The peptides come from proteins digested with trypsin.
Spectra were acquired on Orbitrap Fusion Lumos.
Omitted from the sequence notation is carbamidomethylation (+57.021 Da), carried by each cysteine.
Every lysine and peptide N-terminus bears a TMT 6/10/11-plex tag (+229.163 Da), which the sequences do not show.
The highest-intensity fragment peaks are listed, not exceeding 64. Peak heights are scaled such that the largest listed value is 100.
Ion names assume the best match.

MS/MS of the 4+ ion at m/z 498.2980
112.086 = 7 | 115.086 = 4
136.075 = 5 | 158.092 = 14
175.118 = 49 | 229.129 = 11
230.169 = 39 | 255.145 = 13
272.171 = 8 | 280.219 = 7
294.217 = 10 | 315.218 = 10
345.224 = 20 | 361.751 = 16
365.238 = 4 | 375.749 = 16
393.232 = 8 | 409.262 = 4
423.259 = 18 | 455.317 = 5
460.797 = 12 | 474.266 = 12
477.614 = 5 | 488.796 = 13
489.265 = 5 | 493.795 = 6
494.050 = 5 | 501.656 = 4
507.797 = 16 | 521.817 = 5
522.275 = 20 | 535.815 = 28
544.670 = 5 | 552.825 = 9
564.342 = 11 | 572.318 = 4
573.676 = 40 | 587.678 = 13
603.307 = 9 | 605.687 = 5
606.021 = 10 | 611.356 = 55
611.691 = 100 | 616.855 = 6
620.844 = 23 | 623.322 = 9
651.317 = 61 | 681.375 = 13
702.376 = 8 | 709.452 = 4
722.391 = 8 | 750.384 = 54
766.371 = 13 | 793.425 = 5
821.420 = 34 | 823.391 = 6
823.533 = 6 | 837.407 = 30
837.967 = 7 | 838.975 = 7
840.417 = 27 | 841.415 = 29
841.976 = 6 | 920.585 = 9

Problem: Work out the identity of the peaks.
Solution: Imm-R-NH3 at 112.086, Imm-Y at 136.075, y1-NH3 at 158.092, y1 at 175.118, intact tag at 230.169, y2-NH3 at 255.145, y2 at 272.171, b1^2+ at 294.217, y3^2+ at 315.218, b2^2+ at 375.749, b4^2+ at 488.796, parent-H2O^4+ at 493.795, parent-H2O^4+ isotope at 494.050, y8^2+ at 507.797, b6^2+ at 552.825, y9^2+ at 572.318, b10^3+ at 573.676, b11^3+ at 606.021, b8^2+ at 616.855, y10^2+ at 620.844, b9^2+ at 681.375, y11^2+ at 702.376

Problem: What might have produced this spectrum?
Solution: KYPEAGAGEKPR 99%

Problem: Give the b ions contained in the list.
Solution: b1, b2, b4, b6, b8, b9, b10 and b11.

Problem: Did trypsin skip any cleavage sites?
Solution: 1 in total, after K1.

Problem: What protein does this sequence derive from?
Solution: Aminopeptidase (ENPEP, A0ABI7YXB6), residues 909 to 920.